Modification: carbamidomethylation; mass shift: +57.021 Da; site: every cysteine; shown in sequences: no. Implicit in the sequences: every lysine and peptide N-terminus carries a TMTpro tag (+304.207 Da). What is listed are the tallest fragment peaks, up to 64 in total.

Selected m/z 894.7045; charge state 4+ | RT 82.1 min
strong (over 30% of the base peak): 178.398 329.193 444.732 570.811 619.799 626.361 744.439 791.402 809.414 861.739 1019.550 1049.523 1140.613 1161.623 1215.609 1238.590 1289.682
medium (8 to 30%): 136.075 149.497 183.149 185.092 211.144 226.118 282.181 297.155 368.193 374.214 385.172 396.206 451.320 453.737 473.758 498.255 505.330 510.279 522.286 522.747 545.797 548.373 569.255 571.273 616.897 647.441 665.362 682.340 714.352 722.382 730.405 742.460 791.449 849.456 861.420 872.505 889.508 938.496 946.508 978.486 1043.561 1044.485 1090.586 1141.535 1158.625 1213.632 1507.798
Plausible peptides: {"TVCGSPLAAQPSPSAELPQAAPPPPGS[+79.9663]PSLPGR": "90%"}
Precursor mass error: +2.0 ppm
Cleavages seen: 13 of 32
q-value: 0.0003
Taxon: Homo sapiens
Observed mass: 3574.789 Da
Residues whose order the peaks leave open: T1-V2, P6-L7, P11-A21, P24-S27, P28-L30, P31-R33
Identified fragments:
mz,ion
183.149,PL-CO internal
185.092,SP internal
211.144,PL internal
226.118,QP internal
282.181,PLA internal
297.155,AQP internal
329.193,y3+
368.193,AAQP internal
385.172,PSAE internal
473.758,y10-H3PO4++
498.255,PSAEL internal
505.330,b2+
522.286,y11-H3PO4++
522.747,y10++
569.255,PSPSAE internal
570.811,y12-H3PO4++
571.273,y11++
619.799,y12++
626.361,y6+
665.362,b3+
722.382,b4+
791.402,b5-H2O+
809.414,b5+
849.456,y9-H3PO4+
946.508,y10-H3PO4+
1019.550,b7+
1043.561,y11-H3PO4+
1044.485,y10+
1090.586,b8+
1140.613,y12-H3PO4+
1141.535,y11+
1161.623,b9+
1238.590,y12+
1289.682,b10+
1507.798,y16-H3PO4+

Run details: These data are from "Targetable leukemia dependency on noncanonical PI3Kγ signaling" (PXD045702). This sample is of Homo sapiens origin. Experimental condition: extract: phosphopeptide enrichment (Fe-NTA). The protease used was trypsin. Acquired on Orbitrap Fusion Lumos with HCD.